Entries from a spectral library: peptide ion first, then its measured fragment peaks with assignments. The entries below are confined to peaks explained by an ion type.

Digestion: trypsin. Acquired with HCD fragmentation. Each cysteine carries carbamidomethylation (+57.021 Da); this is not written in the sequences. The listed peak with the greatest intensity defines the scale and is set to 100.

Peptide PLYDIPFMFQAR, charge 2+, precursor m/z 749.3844
120.081	63.8% immonium F
136.076	17.7% immonium Y
175.119	17.9% y1
183.150	68.8% a2
201.124	13.7% int. DI-CO
211.144	45.7% b2
217.134	3.6% int. PF-CO
229.118	5.1% int. DI
245.130	7.6% int. PF
279.099	5.1% int. YD
374.210	11.0% b3
392.182	9.8% int. LYD
489.235	58.3% b4
521.283	4.2% y4
574.326	13.0% a5
602.318	4.8% b5
652.320	5.3% y5
799.389	5.4% y6
879.420	5.1% y7-NH3
896.445	100.0% y7
1009.531	18.3% y8
1124.558	14.2% b9
1287.618	23.6% y10
1400.689	4.3% y11
1401.681	5.1% y11 isotope
ID confidence: almost certain

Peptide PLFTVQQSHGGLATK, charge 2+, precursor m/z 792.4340
110.072	14.1% immonium H
120.081	16.7% immonium F
129.103	24.9% y1-H2O
130.087	19.9% y1-NH3
147.113	21.5% y1
183.150	93.1% a2
211.144	100.0% b2
225.098	12.9% int. SH
228.135	10.0% int. VQ
248.162	23.3% y2
319.197	12.4% y3
358.213	34.9% b3
441.252	27.8% b4-H2O
459.263	25.4% b4
540.318	17.0% b5-H2O
546.324	35.0% y6
613.829	8.9% y12++
683.385	19.5% y7
687.367	38.2% y13++
770.418	37.0% y8
783.924	8.4% precursor-NH3++
880.451	19.6% y9-H2O
881.451	20.2% y9-NH3
898.478	13.4% y9
1008.521	12.0% y10-H2O
1009.509	24.7% y10-NH3
1026.548	29.6% y10
1125.599	19.1% y11
1226.653	38.8% y12
1373.720	32.0% y13
1486.821	9.3% y14
ID confidence: almost certain

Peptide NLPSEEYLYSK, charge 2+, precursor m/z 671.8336
102.056	4.1% immonium E
129.103	20.8% y1-H2O
130.087	10.7% y1-NH3
136.076	24.7% immonium Y
147.113	18.4% y1
200.140	100.0% a2
228.134	12.8% b2
234.144	8.9% y2
296.125	8.1% int. PSE-H2O
314.135	6.2% int. PSE
346.126	4.2% int. SEE
397.211	12.8% y3
443.179	10.7% int. PSEE
510.293	8.3% y4
558.266	19.9% y9++
606.242	9.4% int. PSEEY
719.323	6.9% int. PSEEYL
802.400	6.0% y6
931.446	9.1% y7
1018.472	15.8% y8
1115.527	24.9% y9
ID confidence: almost certain

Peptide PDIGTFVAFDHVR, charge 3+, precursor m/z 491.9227
110.072	15.2% immonium H
120.081	100.0% immonium F
175.119	26.4% y1
185.092	21.2% a2
191.118	6.1% int. AF-CO
201.124	21.7% int. DI-CO
206.126	6.8% y3++
213.087	49.6% b2
219.114	6.0% int. AF
221.129	6.2% int. TF-CO
229.119	8.9% int. DI
237.134	5.1% int. HV
249.124	7.3% int. TF
253.095	5.0% int. DH
274.188	9.1% y2
288.135	16.0% int. GTF-H2O
306.144	5.7% int. GTF
326.172	9.5% b3
337.177	6.2% y5++
372.694	7.4% y6++
383.192	5.4% b4
400.161	6.0% int. FDH
411.247	52.2% y3
466.230	12.4% b5-H2O
484.240	9.4% b5
526.274	23.0% y4
603.315	5.9% a6
613.298	11.5% b6-H2O
631.309	10.5% b6
673.342	32.7% y5
727.354	6.0% y6-NH3
744.380	63.0% y6
843.446	20.6% y7
990.519	7.7% y8
1148.585	6.6% y10
ID confidence: almost certain

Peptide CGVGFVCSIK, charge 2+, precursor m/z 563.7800
84.082	17.3% immonium K-NH3
86.097	100.0% immonium L/I
120.081	50.3% immonium F
129.103	21.4% y1-H2O
130.086	12.9% y1-NH3
133.043	12.5% a1
147.113	18.7% y1
190.064	6.7% a2
218.059	19.4% b2
289.132	4.8% a3
317.128	10.2% b3
347.229	4.3% y3
507.262	8.2% y4
810.421	15.7% y7
ID confidence: highly likely